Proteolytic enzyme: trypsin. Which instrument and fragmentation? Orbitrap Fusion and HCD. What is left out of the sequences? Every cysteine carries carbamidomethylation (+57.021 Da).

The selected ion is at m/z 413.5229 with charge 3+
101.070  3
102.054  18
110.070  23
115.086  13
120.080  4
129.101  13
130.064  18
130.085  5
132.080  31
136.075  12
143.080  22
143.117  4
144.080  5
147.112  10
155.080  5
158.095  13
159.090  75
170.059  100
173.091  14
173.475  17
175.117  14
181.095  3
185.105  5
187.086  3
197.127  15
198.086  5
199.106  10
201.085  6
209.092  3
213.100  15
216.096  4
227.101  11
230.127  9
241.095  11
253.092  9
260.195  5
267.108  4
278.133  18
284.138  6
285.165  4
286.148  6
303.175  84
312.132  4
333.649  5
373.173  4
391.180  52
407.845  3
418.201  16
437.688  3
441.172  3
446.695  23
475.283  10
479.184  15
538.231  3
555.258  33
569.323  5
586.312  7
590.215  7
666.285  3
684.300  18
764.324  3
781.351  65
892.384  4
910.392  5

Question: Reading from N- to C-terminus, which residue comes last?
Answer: That is arginine (R).

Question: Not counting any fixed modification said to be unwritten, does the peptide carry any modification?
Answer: Negative.

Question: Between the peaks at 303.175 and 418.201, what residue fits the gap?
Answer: The step is 115.026; aspartate (D) has residue mass 115.027 and matches it.

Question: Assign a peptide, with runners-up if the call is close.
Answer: WAAEPEHDQR
Confidence: 0.99

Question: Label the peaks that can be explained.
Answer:
immonium Q	101.07
immonium E	102.05
immonium H	110.07
internal AA-CO	115.09
internal AA	143.08
immonium W	159.09
internal AE-CO	173.09
y1	175.12
internal EP-CO	199.11
internal AE	201.09
internal EP-H2O	209.09
internal EP	227.10
a2	230.13
internal HD	253.09
internal EH	267.11
y4²⁺	278.13
y2-H2O	285.17
y2-NH3	286.15
y2	303.18
y5-H2O²⁺	333.65
y6²⁺	391.18
precursor-NH3³⁺	407.85
y3	418.20
y7-H2O²⁺	446.70
internal PEHD	479.18
y4-NH3	538.23
b6-H2O	666.29
b6	684.30
y6-NH3	764.32
y6	781.35
y7-H2O	892.38
y7	910.39

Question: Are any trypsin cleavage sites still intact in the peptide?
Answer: None were missed.